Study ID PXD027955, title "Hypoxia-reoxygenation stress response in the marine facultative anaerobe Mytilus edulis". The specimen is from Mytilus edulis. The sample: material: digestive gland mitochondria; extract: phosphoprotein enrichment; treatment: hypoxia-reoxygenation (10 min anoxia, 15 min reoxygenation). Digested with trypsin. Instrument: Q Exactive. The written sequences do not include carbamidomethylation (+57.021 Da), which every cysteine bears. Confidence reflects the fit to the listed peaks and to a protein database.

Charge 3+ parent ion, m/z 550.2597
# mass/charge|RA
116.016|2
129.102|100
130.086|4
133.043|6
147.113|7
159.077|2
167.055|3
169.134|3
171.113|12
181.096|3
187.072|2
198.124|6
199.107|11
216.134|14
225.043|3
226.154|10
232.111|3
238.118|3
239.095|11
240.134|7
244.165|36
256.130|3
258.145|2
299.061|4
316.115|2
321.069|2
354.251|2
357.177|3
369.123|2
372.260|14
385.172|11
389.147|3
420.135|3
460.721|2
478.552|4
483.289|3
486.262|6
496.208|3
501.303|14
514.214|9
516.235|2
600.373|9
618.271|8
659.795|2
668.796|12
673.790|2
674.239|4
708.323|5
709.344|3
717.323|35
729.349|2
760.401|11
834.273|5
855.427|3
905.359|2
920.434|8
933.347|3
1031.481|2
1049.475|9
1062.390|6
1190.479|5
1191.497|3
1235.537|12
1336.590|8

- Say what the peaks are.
  147.113 -> y1+ | 244.165 -> y2+ | 372.260 -> y3+ | 501.303 -> y4+ | 600.373 -> y5+ | 760.401 -> y6+ | 920.434 -> y7+ | 460.721 -> y7++ | 1049.475 -> y8+ | 1235.537 -> y10+ | 618.271 -> y10++ | 1336.590 -> y11+ | 668.796 -> y11++ | 717.323 -> y12++ | 478.552 -> y12+++ | 216.134 -> b2+ | 129.102 -> y1-H2O+ | 130.086 -> y1-NH3+ | 226.154 -> y2-H2O+ | 354.251 -> y3-H2O+ | 483.289 -> y4-H2O+ | 516.235 -> y8-H2O++ | 659.795 -> y11-H2O++ | 708.323 -> y12-H2O++ | 198.124 -> b2-H2O+ | 199.107 -> b2-NH3+ | 159.077 -> TG internal | 187.072 -> GE internal | 238.118 -> PTG-H2O internal | 240.134 -> EK-H2O internal | 256.130 -> PTG internal | 258.145 -> EK internal | 316.115 -> GEE internal | 321.069 -> CC internal | 385.172 -> PTGE internal | 389.147 -> CVE internal | 420.135 -> CCV internal | 514.214 -> PTGEE internal | 133.043 -> imm C(cam)

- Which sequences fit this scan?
  SKPTGEECCVEKPK [very high]